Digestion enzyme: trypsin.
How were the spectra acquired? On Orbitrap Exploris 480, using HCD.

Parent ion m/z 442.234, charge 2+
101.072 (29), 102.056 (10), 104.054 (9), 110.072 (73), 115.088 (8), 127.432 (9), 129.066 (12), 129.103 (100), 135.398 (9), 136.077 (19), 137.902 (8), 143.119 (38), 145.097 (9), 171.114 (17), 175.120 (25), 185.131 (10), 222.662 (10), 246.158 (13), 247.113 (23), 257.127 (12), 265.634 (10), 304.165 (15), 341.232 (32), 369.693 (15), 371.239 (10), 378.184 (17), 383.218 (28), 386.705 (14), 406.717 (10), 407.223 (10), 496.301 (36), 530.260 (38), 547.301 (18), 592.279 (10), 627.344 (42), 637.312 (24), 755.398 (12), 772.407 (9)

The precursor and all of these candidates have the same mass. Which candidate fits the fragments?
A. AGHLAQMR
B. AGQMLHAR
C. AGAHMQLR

Select B (AGQMLHAR). Matched b and y ions by option: 4 for A, 9 for B and 5 for C.

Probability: 99%
Labelled peaks:
175.120,y1
246.158,y2
383.218,y3
496.301,y4
627.344,y5
755.398,y6
406.717,y7(2+)
129.066,b2
257.127,b3
369.693,y6-NH3(2+)
101.072,a2
104.054,imm(M)
110.072,imm(H)
407.223,y7(2+) isotope